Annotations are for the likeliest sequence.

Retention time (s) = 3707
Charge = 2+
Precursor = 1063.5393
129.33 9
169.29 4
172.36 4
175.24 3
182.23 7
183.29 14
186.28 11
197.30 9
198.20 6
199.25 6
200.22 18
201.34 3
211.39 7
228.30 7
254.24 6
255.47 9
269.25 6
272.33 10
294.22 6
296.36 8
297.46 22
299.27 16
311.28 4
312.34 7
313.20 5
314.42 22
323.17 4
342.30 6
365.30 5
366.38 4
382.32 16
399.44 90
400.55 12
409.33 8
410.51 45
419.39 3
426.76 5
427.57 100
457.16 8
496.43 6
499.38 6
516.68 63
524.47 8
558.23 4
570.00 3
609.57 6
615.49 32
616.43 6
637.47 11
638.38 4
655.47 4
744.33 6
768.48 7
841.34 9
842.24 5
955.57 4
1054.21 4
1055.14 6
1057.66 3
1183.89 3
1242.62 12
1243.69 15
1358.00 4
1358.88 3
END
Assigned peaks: 175.24 is y(1), 272.33 is y(2), 419.39 is y(3), 516.68 is y(4), 615.49 is y(5), 955.57 is y(8), 1242.62 is y(11), 200.22 is b(2), 314.42 is b(3), 427.57 is b(4), 524.47 is b(5), 637.47 is b(6), 768.48 is b(7), 254.24 is y(2)-H2O, 499.38 is y(4)-NH3, 182.23 is b(2)-H2O, 183.29 is b(2)-NH3, 296.36 is b(3)-H2O, 297.46 is b(3)-NH3, 409.33 is b(4)-H2O, 410.51 is b(4)-NH3, 172.36 is a(2), 399.44 is a(4), 496.43 is a(5), 609.57 is a(6), 841.34 is y(7) or y(15)-H2O++, 1054.21 is parent-H2O++, 616.43 is y(5) 13C, 638.38 is b(6) 13C
Call: KANIPIMDTGENPEVPFPR with an M+1 precursor
Confidence: fairly high, 85%
Mods: none | Chemical formula: C94H149N25O29S | Explained intensity: 70% | Source protein: V-type proton ATPase 116 kDa subunit a 1 (Atp6v0a1, Q9Z1G4) | Position in protein: 74-92 | Residues whose order the peaks leave open: K1-A2, T9-E11, N12-E14

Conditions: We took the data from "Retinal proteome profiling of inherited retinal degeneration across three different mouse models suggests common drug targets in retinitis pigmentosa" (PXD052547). Organism of origin: Mus musculus. Proteins were digested with trypsin. The measurements used Orbitrap Fusion Lumos as the mass spectrometer and HCD for fragmentation. MS2 resolution: low (0.5 m/z tolerance).